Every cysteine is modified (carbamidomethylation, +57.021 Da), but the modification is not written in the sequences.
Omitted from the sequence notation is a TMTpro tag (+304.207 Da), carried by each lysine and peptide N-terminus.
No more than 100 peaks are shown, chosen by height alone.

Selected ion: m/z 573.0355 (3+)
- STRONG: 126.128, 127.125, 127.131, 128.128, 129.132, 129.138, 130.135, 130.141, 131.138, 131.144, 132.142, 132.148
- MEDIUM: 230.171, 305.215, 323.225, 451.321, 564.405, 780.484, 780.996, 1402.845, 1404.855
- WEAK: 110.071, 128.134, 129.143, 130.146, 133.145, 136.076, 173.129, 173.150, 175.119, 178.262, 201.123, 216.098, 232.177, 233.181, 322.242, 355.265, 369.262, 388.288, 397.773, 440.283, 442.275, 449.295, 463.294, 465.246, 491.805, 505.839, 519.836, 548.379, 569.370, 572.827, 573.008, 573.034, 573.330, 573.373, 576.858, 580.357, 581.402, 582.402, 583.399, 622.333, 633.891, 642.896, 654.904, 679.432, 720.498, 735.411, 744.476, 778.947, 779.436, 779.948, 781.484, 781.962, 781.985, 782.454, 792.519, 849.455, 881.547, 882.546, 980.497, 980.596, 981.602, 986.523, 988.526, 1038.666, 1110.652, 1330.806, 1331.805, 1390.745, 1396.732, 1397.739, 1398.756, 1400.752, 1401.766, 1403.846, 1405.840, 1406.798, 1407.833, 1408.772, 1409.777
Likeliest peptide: KGMLVEK 0.99
Chemical formula: C59[13C]21H140N12[15N]6O19S
Mass error: +3.3 ppm
Intensity explained: 77%
Bonds covered: 6 of 6
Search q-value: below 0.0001
From protein: Laminin subunit alpha-4 (Lama4, P97927)
Neutral mass: 1716.085 Da
Order not fixed by the main ion series: none
Peak annotations: 126.128 = reporter ion, 127.125 = reporter ion, 127.131 = reporter ion, 128.128 = reporter ion, 128.134 = reporter ion, 129.132 = reporter ion, 129.138 = reporter ion, 129.143 = reporter ion, 130.135 = reporter ion, 130.141 = reporter ion, 130.146 = reporter ion, 131.138 = reporter ion, 131.144 = reporter ion, 132.142 = reporter ion, 132.148 = reporter ion, 133.145 = reporter ion, 305.215 = tag ion, 369.262 = b1++, 397.773 = b2++, 451.321 = y1, 463.294 = b3++, 519.836 = b4++, 569.370 = b5++, 573.034 = prec+++, 573.373 = prec+++ M+1, 633.891 = b6++, 679.432 = y3, 792.519 = y4, 1038.666 = b4
Another precursor seems to contribute: KMNLGVGAYR (3+, m/z 573.01): 175.119 = y1, 622.333 = y6, 735.411 = y7, 849.455 = y8, 980.497 = y9

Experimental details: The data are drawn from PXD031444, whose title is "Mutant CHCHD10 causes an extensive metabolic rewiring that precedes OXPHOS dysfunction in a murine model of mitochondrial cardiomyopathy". The analysed material came from Mus musculus. Cleavage enzyme: trypsin. Fragmentation was carried out by HCD, with Orbitrap Fusion Lumos as the instrument.